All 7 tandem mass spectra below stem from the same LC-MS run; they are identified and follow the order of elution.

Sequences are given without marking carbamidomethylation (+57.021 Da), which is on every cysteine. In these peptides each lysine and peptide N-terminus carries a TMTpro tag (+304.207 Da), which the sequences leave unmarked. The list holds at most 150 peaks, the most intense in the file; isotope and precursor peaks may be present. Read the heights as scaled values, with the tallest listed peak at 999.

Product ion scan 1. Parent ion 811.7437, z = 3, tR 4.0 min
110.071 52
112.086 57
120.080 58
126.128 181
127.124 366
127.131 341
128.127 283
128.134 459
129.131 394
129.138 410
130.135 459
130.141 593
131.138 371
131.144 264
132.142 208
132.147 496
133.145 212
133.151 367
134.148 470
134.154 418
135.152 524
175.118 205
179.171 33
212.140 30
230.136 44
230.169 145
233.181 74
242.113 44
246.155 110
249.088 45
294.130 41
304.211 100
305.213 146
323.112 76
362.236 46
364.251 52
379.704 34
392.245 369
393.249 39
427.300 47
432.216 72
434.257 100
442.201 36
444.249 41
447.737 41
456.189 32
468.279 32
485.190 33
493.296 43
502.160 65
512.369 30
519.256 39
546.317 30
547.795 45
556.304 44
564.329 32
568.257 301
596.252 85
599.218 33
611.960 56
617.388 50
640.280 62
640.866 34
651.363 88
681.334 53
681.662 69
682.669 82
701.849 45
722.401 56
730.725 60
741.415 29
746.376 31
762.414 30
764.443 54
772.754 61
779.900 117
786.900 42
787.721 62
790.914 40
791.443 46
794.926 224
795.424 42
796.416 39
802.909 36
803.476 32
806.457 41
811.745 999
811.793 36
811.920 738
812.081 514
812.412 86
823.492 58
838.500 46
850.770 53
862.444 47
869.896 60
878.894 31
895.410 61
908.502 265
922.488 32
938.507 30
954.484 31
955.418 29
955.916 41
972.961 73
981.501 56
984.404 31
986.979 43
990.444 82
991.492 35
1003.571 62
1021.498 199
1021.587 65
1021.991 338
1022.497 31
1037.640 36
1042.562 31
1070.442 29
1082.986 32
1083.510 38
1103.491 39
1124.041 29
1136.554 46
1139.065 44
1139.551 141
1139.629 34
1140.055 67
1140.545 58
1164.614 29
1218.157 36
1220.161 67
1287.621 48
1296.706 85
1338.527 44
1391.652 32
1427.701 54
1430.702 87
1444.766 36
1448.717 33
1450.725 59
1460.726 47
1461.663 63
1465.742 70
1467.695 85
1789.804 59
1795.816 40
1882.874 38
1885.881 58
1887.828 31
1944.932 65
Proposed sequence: SPPCEDFSVTGESEKR
Reliability: 0.99
Modified residues: only the fixed ones | Calculated monoisotopic mass: 2432.2139 Da | Precursor mass error: -1.9 ppm | Precursor neutral mass: 2432.209 Da
Interpreted peaks: Imm-R-NH3 = 112.086, Imm-F = 120.080, reporter = 126.128, reporter = 127.124, reporter = 127.131, reporter = 128.127, reporter = 128.134, reporter = 129.131, reporter = 129.138, reporter = 130.135, reporter = 130.141, reporter = 131.138, reporter = 131.144, reporter = 132.142, reporter = 132.147, reporter = 133.145, reporter = 133.151, reporter = 134.148, reporter = 134.154, reporter = 135.152, y1 = 175.118, y2++ = 304.211, cleaved tag = 305.213, a1 = 364.251, b1 = 392.245, b1 M+1 = 393.249, int(PCED) = 502.160, y15+++ = 681.334, y15+++ M+1 = 681.662, y10++ = 722.401, b4 = 746.376, y11++ = 779.900, y4-NH3 = 806.457, precursor+++ = 811.745, precursor+++ M+1 = 812.081, precursor+++ M+2 = 812.412, y4 = 823.492, y14++ = 972.961, b6 = 990.444, y15++ = 1021.498, y15++ M+1 = 1021.991, y15++ M+2 = 1022.497, y9 = 1296.706, y14 = 1944.932

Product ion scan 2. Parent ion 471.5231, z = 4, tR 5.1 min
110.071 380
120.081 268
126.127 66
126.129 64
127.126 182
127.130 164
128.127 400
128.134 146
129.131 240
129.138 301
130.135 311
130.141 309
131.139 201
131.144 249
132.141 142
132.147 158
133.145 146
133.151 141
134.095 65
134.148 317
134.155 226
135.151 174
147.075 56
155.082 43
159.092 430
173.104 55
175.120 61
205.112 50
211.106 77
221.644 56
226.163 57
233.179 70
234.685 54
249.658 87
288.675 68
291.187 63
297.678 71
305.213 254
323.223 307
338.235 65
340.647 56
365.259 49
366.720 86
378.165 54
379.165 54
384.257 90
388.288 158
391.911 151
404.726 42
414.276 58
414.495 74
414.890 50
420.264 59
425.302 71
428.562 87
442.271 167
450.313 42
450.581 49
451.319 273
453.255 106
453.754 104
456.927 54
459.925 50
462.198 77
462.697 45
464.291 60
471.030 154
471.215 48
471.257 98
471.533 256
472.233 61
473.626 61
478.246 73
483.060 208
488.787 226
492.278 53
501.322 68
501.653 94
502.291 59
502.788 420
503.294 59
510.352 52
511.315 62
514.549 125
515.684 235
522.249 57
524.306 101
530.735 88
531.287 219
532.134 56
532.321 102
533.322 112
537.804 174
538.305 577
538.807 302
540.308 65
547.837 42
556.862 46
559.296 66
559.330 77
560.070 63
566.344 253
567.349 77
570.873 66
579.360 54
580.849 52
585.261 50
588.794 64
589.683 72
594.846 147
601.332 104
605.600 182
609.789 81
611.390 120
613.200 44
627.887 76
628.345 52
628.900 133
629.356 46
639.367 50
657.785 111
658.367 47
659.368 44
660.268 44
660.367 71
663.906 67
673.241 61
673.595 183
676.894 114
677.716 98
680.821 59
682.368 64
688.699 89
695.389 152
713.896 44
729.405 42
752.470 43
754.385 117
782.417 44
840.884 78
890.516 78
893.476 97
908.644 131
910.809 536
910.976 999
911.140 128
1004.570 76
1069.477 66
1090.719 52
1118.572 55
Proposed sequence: RDTVEVALEDK
Reliability: 0.99
Modified residues: only the fixed ones | Calculated monoisotopic mass: 1882.0657 Da | Precursor mass error: -1.3 ppm | Precursor neutral mass: 1882.063 Da
Interpreted peaks: reporter = 126.127, reporter = 126.129, reporter = 127.126, reporter = 127.130, reporter = 128.127, reporter = 128.134, reporter = 129.131, reporter = 129.138, reporter = 130.135, reporter = 130.141, reporter = 131.139, reporter = 131.144, reporter = 132.141, reporter = 132.147, reporter = 133.145, reporter = 133.151, reporter = 134.148, reporter = 134.155, reporter = 135.151, y1++ = 226.163, b2++ = 288.675, cleaved tag = 305.213, y1 = 451.319, b5++ = 453.255, b5++ M+1 = 453.754, b6++ = 502.788, b6++ M+1 = 503.294, b7++ = 538.305, b7++ M+1 = 538.807, y2 = 566.344, y2 M+1 = 567.349, b8++ = 594.846, b3-NH3 = 660.367, y3 = 695.389, b6 = 1004.570

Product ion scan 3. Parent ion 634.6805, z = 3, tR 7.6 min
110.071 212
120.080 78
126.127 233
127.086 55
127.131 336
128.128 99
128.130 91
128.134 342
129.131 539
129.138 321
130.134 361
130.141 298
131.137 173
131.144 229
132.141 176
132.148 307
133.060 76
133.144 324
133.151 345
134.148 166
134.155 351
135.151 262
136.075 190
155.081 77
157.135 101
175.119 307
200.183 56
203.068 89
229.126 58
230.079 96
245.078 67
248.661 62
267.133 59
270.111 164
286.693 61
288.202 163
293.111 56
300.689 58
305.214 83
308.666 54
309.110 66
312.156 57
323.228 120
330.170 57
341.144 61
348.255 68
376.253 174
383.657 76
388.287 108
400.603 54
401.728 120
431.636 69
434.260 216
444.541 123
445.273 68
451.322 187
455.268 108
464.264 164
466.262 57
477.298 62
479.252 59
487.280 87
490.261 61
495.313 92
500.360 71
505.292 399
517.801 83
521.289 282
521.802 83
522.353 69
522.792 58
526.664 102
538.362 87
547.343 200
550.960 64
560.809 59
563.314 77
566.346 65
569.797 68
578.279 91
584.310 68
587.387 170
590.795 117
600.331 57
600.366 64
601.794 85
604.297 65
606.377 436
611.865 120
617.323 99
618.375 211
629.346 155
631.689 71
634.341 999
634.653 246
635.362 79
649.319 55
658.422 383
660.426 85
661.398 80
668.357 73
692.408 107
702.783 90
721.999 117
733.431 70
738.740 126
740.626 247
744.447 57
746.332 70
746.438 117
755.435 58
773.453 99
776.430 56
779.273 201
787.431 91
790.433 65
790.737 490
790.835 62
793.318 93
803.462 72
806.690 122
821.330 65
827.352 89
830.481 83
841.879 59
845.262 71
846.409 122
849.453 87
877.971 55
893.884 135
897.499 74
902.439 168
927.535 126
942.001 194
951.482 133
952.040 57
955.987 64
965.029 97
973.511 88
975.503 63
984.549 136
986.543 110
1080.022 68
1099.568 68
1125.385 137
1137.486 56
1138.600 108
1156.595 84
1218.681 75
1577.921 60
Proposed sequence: AELQGDGPGDASLVLR
Reliability: 0.99
Modified residues: only the fixed ones | Calculated monoisotopic mass: 1901.0179 Da | Precursor mass error: +0.9 ppm | Precursor neutral mass: 1901.020 Da
Interpreted peaks: reporter = 126.127, reporter = 127.131, reporter = 128.128, reporter = 128.130, reporter = 128.134, reporter = 129.131, reporter = 129.138, reporter = 130.134, reporter = 130.141, reporter = 131.137, reporter = 131.144, reporter = 132.141, reporter = 132.148, reporter = 133.144, reporter = 133.151, reporter = 134.148, reporter = 134.155, reporter = 135.151, y1 = 175.119, int(GDG) = 230.079, y2 = 288.202, cleaved tag = 305.214, int(PGDA) = 341.144, a1 = 348.255, b1 = 376.253, y9-H2O++ = 455.268, y9++ = 464.264, a2 = 477.298, b2-H2O = 487.280, y4 = 500.360, b2 = 505.292, y12-H2O++ = 569.797, y5 = 587.387, b3-H2O = 600.366, b3 = 618.375, y6 = 658.422, b4 = 746.438, y7-H2O = 755.435, y7 = 773.453, b5 = 803.462, y8 = 830.481, y9 = 927.535, b7 = 975.503, y10 = 984.549, y11 = 1099.568, y12-H2O = 1138.600, y12 = 1156.595

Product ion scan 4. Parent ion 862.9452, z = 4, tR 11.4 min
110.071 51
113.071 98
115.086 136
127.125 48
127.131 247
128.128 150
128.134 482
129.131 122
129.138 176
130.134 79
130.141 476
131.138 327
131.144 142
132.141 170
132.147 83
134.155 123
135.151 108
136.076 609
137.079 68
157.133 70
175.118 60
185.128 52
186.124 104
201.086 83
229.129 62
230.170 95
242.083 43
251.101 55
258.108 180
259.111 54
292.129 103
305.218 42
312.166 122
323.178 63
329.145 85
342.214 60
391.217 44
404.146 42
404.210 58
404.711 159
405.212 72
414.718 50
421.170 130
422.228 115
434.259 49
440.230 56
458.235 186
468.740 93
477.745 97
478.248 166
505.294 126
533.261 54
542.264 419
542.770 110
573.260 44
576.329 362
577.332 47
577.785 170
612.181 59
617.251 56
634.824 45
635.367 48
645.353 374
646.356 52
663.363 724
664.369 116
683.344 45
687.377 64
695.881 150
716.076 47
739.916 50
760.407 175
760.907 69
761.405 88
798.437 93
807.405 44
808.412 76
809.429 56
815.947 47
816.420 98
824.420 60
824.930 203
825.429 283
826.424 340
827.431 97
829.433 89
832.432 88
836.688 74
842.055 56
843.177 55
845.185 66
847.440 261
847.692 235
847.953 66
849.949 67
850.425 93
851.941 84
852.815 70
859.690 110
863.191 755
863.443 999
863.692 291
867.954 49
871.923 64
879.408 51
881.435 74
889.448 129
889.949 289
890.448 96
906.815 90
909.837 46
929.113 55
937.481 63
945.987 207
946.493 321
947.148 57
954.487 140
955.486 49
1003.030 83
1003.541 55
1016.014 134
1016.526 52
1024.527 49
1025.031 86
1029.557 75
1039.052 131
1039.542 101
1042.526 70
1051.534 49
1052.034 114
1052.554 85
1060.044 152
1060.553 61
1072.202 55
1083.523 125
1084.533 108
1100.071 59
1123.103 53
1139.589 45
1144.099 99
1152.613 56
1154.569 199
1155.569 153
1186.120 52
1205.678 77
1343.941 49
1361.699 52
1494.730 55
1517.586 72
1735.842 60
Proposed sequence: EAASYQEALARLEEEGQSLKDEM[+15.9949]AR
Reliability: 0.90
Modified residues: oxidation on M23 | Calculated monoisotopic mass: 3447.7437 Da | Precursor mass error: +2.3 ppm | Precursor neutral mass: 3447.752 Da
Interpreted peaks: reporter = 127.125, reporter = 127.131, reporter = 128.128, reporter = 128.134, reporter = 129.131, reporter = 129.138, reporter = 130.134, reporter = 130.141, reporter = 131.138, reporter = 131.144, reporter = 132.141, reporter = 132.147, reporter = 134.155, reporter = 135.151, Imm-Y = 136.076, Imm-Y M+1 = 137.079, y1 = 175.118, y2-NH3 = 229.129, int(QEA) = 329.145, int(YQE) = 421.170, b1 = 434.259, y4-CH4SO = 458.235, b2 = 505.294, y5-CH4SO = 573.260, b3 = 576.329, b3 M+1 = 577.332, a4 = 635.367, b4-H2O = 645.353, b4-H2O M+1 = 646.356, b4 = 663.363, b4 M+1 = 664.369, a5 = 798.437, b5-H2O = 808.412, int(KDEM[+15.9949]) = 824.420, b5 = 826.424, b5 M+1 = 827.431, y19+++ = 832.432, b6 = 954.487, b6 M+1 = 955.486, y6-H2O = 1051.534, y6-NH3 = 1052.554, b7 = 1083.523, b7 M+1 = 1084.533, y17-NH3++ = 1139.589, b8 = 1154.569, b8 M+1 = 1155.569, y8-CH4SO = 1205.678

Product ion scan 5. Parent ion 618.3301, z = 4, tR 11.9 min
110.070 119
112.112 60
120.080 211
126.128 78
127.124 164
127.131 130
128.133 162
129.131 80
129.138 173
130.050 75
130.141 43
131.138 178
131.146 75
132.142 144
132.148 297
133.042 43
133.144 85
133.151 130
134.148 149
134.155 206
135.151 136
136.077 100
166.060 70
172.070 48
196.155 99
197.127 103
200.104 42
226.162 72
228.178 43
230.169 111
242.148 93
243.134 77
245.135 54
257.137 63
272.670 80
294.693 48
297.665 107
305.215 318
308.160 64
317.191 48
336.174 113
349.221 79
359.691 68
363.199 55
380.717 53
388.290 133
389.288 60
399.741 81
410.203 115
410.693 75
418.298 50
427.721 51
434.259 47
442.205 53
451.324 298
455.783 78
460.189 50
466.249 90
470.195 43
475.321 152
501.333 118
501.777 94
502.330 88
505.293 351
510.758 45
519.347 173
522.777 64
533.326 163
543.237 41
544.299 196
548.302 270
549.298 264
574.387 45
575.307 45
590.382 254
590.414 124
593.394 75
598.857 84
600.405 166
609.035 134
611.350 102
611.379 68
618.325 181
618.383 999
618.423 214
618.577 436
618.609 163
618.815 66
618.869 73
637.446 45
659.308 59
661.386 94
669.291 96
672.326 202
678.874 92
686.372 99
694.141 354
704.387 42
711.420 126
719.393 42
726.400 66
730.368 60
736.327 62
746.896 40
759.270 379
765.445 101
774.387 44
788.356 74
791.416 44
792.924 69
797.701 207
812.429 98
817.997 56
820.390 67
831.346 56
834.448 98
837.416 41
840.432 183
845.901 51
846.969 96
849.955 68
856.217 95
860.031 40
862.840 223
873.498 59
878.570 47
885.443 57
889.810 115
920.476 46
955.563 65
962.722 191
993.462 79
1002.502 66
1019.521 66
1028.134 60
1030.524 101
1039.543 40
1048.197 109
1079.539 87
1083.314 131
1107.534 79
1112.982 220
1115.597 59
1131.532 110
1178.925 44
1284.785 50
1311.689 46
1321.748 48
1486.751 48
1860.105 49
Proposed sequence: ENLEETLQLEIENCK
Reliability: 0.90
Modified residues: only the fixed ones | Calculated monoisotopic mass: 2469.2918 Da | Precursor mass error: -0.2 ppm | Precursor neutral mass: 2469.291 Da
Interpreted peaks: reporter = 126.128, reporter = 127.124, reporter = 127.131, reporter = 128.133, reporter = 129.131, reporter = 129.138, reporter = 130.141, reporter = 131.138, reporter = 131.146, reporter = 132.142, reporter = 132.148, Imm-C(cam) = 133.042, reporter = 133.144, reporter = 133.151, reporter = 134.148, reporter = 134.155, reporter = 135.151, y1++ = 226.162, y2-NH3++ = 297.665, cleaved tag = 305.215, y3++ = 363.199, y4++ = 427.721, b1 = 434.259, y1 = 451.324, b2 = 548.302, y2 = 611.350, precursor++++ = 618.325, precursor++++ M+1 = 618.577, b3 = 661.386, y4-NH3 = 837.416, b6-H2O = 1002.502, y6-NH3 = 1079.539, b7-H2O = 1115.597, b10-NH3 = 1486.751

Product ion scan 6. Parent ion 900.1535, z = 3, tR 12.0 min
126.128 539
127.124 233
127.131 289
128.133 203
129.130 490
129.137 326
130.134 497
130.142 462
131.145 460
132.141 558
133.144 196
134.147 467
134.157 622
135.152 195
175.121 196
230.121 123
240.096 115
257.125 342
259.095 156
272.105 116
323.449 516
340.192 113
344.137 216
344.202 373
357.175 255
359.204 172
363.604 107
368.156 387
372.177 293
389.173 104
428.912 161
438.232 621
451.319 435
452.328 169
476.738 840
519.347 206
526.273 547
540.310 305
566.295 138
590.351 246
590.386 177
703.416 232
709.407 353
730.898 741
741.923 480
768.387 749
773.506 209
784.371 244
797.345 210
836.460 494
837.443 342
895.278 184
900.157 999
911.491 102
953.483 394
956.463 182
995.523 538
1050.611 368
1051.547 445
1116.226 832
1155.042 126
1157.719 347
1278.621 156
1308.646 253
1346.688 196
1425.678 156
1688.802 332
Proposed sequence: SVVCSDVEQQVIVIEEEK
Reliability: 0.90
Modified residues: only the fixed ones | Calculated monoisotopic mass: 2697.4392 Da | Precursor mass error: -0.2 ppm | Precursor neutral mass: 2697.439 Da
Interpreted peaks: reporter = 126.128, reporter = 127.124, reporter = 127.131, reporter = 128.133, reporter = 129.130, reporter = 129.137, reporter = 130.134, reporter = 130.142, reporter = 131.145, reporter = 132.141, reporter = 133.144, reporter = 134.147, reporter = 134.157, reporter = 135.152, y1 = 451.319, b3 = 590.386, y3 = 709.407, b5 = 837.443, precursor+++ = 900.157, y6 = 1050.611, b7 = 1051.547, b9 = 1308.646

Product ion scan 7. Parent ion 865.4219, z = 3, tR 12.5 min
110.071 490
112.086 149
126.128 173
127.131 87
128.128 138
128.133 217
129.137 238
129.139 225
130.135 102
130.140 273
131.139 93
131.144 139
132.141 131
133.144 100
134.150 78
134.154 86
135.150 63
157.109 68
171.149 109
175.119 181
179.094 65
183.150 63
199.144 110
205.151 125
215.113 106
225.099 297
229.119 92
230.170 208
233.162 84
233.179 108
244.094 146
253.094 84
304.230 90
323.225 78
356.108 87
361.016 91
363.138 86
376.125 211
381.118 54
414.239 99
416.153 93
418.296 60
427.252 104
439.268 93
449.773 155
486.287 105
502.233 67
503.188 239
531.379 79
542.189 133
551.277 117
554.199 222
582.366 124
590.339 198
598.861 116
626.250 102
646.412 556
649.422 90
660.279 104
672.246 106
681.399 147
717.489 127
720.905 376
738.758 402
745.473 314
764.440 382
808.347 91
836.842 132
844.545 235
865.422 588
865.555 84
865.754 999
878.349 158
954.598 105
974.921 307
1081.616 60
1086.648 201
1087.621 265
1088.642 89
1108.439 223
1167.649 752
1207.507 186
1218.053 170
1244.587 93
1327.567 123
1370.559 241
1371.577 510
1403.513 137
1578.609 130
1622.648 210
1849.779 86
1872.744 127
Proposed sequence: IIDVVQDHYVDWEQDMER
Reliability: 0.99
Modified residues: only the fixed ones | Calculated monoisotopic mass: 2593.2443 Da | Precursor mass error: -0.2 ppm | Precursor neutral mass: 2593.244 Da
Interpreted peaks: Imm-H = 110.071, Imm-R-NH3 = 112.086, reporter = 126.128, reporter = 127.131, reporter = 128.128, reporter = 128.133, reporter = 129.137, reporter = 129.139, reporter = 130.135, reporter = 130.140, reporter = 131.139, reporter = 131.144, reporter = 132.141, reporter = 133.144, reporter = 134.150, reporter = 134.154, reporter = 135.150, y1-H2O = 157.109, y1 = 175.119, int(DHY) = 416.153, b1 = 418.296, int(IDVV) = 427.252, b2 = 531.379, b3 = 646.412, y5-H2O = 660.279, b4 = 745.473, b5 = 844.545, precursor+++ = 865.422, precursor+++ M+1 = 865.754, b6-H2O = 954.598, y15++ = 974.921, b7 = 1087.621, y8 = 1108.439, y9 = 1207.507, y10 = 1370.559, y12 = 1622.648, y14 = 1849.779

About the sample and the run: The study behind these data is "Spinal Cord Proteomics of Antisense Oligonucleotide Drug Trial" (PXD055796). The sample was prepared from Homo sapiens. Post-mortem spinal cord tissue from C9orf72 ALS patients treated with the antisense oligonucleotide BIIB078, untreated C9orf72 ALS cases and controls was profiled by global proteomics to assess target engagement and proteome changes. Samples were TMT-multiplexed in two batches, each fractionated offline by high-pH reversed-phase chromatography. Experimental condition: run type: fraction series; material: spinal cord tissue; extract: high-pH reversed-phase peptide fraction; fraction: 55. Proteins were cut into peptides with trypsin. Spectra were recorded on Orbitrap Astral using HCD fragmentation.